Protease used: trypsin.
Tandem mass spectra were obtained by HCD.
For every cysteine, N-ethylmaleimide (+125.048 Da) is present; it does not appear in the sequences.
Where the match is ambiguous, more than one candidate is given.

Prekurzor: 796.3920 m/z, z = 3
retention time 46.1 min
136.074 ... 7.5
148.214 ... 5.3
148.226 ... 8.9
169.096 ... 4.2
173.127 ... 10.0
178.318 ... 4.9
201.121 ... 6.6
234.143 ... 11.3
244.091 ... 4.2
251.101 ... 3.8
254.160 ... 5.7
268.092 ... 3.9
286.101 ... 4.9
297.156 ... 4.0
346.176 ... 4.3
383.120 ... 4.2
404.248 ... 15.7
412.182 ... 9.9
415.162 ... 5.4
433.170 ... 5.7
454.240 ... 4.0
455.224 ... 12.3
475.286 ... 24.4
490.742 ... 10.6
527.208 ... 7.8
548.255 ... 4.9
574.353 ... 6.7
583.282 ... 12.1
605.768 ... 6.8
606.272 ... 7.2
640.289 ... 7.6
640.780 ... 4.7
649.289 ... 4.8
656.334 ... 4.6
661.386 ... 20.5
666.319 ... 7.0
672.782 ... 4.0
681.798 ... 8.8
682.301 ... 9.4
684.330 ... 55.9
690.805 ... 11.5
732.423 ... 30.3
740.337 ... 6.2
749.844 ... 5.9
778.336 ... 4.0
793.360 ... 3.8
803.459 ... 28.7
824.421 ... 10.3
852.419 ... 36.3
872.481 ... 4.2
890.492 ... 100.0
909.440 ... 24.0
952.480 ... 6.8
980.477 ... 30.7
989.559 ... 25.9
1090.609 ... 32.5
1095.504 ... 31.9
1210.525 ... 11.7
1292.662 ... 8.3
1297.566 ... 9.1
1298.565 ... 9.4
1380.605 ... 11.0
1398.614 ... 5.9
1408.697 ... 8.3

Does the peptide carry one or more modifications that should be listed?
No, none.

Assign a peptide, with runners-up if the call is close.
RPAEETPAGADDSTVSAASVAGLSK [99%]

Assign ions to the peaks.
mz,ion
169.096,PA internal
173.127,TV-CO internal
201.121,TV internal
234.143,y2
244.091,GAD internal
254.160,b2
297.156,PAGA internal
404.248,y4
412.182,PAGAD internal
454.240,b4
455.224,b9^2+
475.286,y5
490.742,b10^2+
527.208,PAGADD internal
548.255,b11^2+
574.353,y6
583.282,b5
605.768,b12^2+
606.272,b12^2+ 13C
649.289,b13^2+
656.334,a6
661.386,y7
666.319,b6-H2O
684.330,b6
690.805,b14-H2O^2+
732.423,y8
740.337,b15-H2O^2+
803.459,y9
824.421,a8
852.419,b8
872.481,y10-H2O
890.492,y10
909.440,b9
952.480,a10
980.477,b10
989.559,y11
1090.609,y12
1095.504,b11
1210.525,b12
1292.662,y14
1297.566,b13
1298.565,b13 13C
1380.605,b14-H2O
1398.614,b14

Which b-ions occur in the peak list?
b2, b4, b5, b6, b8, b9, b10, b11, b12, b13 and b14.